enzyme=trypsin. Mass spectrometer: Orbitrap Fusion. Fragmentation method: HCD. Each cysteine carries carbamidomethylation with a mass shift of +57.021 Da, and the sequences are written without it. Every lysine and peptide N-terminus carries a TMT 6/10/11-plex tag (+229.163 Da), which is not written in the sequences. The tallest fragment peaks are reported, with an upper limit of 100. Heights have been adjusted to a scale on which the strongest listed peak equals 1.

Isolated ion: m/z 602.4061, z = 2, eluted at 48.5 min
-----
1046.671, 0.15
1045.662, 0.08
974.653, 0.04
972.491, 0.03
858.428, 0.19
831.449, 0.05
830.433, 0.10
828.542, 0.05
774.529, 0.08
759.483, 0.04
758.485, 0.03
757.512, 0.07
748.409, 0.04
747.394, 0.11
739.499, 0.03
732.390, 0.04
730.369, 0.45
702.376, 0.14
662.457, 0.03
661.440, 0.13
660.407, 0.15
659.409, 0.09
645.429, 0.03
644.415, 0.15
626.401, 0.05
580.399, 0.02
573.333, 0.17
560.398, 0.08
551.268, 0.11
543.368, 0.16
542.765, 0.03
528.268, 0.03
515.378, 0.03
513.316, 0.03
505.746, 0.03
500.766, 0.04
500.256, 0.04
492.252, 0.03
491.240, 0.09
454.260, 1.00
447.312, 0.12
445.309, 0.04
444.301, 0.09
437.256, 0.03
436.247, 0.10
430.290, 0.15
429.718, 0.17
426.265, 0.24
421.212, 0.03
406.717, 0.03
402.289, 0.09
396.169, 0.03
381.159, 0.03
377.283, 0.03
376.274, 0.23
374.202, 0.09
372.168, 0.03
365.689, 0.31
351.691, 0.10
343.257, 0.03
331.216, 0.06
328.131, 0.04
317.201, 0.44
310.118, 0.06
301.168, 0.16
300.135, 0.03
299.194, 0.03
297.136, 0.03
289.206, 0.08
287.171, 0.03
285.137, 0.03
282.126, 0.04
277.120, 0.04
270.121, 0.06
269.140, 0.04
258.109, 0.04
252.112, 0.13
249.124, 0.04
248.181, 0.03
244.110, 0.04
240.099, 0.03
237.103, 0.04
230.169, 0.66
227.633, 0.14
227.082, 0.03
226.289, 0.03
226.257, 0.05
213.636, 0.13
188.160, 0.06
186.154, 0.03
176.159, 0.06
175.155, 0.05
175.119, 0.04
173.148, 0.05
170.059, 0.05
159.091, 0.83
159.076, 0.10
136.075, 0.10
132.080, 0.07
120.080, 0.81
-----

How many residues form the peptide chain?
7 residues.

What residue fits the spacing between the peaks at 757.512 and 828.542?
The interval measures 71.030 and matches alanine (A), residue mass 71.037.

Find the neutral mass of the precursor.
It is 1202.798 Da, since (m/z − 1.00728) × 2 gives that value.

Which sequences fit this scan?
SILTLAK
Reliability: very high, 98%
Alternative assignments: none close

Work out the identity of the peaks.
y1 at 376.27; y2 at 447.31; y3 at 560.40; y4 at 661.44; y5 at 774.53; b1 at 317.20; b2 at 430.29; b3 at 543.37; b4 at 644.42; b5 at 757.51; b6 at 828.54; b4-H2O at 626.40; b5-H2O at 739.50; a1 at 289.21; a2 at 402.29; a3 at 515.38; whole tag at 230.17

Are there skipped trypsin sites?
No site was missed.